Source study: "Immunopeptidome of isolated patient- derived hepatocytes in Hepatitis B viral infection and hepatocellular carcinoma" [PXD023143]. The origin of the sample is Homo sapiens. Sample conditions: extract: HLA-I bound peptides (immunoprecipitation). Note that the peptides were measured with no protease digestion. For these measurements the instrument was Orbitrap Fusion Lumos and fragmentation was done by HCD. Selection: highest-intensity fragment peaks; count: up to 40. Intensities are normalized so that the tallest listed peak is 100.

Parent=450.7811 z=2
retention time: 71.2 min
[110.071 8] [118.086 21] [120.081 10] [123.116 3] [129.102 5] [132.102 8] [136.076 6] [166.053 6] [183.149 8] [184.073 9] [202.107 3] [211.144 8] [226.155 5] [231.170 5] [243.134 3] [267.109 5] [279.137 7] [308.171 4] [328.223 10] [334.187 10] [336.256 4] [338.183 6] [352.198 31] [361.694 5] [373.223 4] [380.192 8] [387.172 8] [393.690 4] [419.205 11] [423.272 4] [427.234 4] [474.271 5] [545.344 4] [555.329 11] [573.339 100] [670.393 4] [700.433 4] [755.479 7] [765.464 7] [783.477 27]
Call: KPFTVPLV
Certainty: confident, 99%
Next best: none in contention
Formula: C45H73N9O10 | Precursor error: -0.4 ppm | Intensity explained: 59% | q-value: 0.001 | From protein: Copine-2 (CPNE2, Q96FN4) | Position in protein: 208-215 | Protein's organism: Homo sapiens | Observed mass: 899.548 Da | Order not shown by the fragments: K1-P2
Ion assignments:
* 118.086 = y1
* 120.081 = imm. F
* 183.149 = internal-PL-CO
* 211.144 = internal-PL
* 226.155 = b2
* 231.170 = y2
* 328.223 = y3
* 373.223 = b3
* 474.271 = b4
* 545.344 = a5
* 555.329 = b5-H2O
* 573.339 = b5
* 670.393 = b6
* 755.479 = a7
* 765.464 = b7-H2O
* 783.477 = b7